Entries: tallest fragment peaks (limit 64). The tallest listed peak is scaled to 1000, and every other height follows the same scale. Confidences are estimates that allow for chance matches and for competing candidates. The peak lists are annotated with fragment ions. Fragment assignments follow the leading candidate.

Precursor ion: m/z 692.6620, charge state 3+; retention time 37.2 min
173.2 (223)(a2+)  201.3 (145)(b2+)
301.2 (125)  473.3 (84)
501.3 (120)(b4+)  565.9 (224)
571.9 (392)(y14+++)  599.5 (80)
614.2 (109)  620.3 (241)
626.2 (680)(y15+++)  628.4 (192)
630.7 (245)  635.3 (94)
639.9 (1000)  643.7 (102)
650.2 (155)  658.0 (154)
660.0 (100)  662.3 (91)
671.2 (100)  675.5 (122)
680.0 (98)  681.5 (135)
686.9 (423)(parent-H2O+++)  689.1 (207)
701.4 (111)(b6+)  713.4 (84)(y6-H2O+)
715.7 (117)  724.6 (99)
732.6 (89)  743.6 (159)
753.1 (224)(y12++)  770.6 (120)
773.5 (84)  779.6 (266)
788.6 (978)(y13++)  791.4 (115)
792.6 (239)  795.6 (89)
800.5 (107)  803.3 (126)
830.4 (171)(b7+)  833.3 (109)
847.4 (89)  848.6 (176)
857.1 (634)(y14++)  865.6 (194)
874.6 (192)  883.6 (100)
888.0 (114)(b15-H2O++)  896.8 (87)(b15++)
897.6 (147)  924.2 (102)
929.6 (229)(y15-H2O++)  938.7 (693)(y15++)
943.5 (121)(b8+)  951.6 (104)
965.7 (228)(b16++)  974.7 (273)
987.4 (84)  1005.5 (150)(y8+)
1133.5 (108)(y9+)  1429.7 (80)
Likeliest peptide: TVYHAEEIQC(+57.02)NGRSFHK
Chance of being right: 99%
Modified residues: carbamidomethylation on C10
Molecular formula: C89H134N28O28S
Precursor mass error: -0.1 ppm
Share of listed intensity explained: 46%
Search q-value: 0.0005
Precursor neutral mass: 2074.964 Da

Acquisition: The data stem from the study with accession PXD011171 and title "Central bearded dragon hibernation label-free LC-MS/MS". The origin of the sample is Pogona vitticeps. Digestion of the proteins employed trypsin. Instrument used: Orbitrap Fusion Lumos. Fragment m/z values are accurate only to about 0.5.